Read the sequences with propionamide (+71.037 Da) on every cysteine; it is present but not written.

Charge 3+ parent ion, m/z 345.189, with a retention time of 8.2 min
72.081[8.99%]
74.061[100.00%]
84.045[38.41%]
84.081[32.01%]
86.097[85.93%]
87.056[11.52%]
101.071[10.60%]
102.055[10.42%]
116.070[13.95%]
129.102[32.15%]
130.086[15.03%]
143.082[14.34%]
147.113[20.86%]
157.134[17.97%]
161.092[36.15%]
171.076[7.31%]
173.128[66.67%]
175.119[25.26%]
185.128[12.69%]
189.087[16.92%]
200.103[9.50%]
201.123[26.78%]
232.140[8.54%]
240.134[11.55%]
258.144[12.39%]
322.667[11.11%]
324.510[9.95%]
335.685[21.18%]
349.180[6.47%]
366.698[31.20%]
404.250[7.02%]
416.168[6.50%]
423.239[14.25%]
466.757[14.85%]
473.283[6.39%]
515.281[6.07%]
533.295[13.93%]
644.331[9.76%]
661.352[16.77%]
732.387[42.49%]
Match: TSLAQEKEK
Est. probability: 0.99
PTMs: none | Backbone bonds with an ion: 7 of 8 | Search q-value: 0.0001 | From protein: Glutamyl aminopeptidase (ENPEP, Q32LQ0) | Protein positions: 811-819 | Taxon: Bos taurus | Observed mass: 1032.545 Da
Peak assignments:
72.081[8.99%] ?
74.061[100.00%] y1^2+
84.045[38.41%] imm. E-H2O
84.081[32.01%] imm. K-NH3
86.097[85.93%] imm. L/I
87.056[11.52%] ?
101.071[10.60%] imm. Q
102.055[10.42%] imm. E
116.070[13.95%] ?
129.102[32.15%] y1-H2O
130.086[15.03%] y1-NH3
143.082[14.34%] ?
147.113[20.86%] y1
157.134[17.97%] internal LA-CO
161.092[36.15%] a2
171.076[7.31%] b2-H2O
173.128[66.67%] internal SL-CO
175.119[25.26%] ?
185.128[12.69%] internal LA
189.087[16.92%] b2
200.103[9.50%] internal AQ
201.123[26.78%] internal SL
232.140[8.54%] ?
240.134[11.55%] ?
258.144[12.39%] y2-H2O
322.667[11.11%] y5-NH3^2+
324.510[9.95%] ?
335.685[21.18%] ?
349.180[6.47%] ?
366.698[31.20%] y6^2+
404.250[7.02%] y3
416.168[6.50%] ?
423.239[14.25%] y7^2+
466.757[14.85%] y8^2+
473.283[6.39%] ?
515.281[6.07%] y4-H2O
533.295[13.93%] y4
644.331[9.76%] y5-NH3
661.352[16.77%] y5
732.387[42.49%] y6

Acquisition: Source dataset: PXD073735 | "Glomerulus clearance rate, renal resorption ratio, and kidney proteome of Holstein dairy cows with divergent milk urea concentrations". Species: Bos taurus. Sample conditions: strain: German Holstein; material: kidney cortex and medulla; medium: total mixed ration, 15% crude protein. Digestion protease: trypsin. For these measurements the instrument was Q Exactive HF.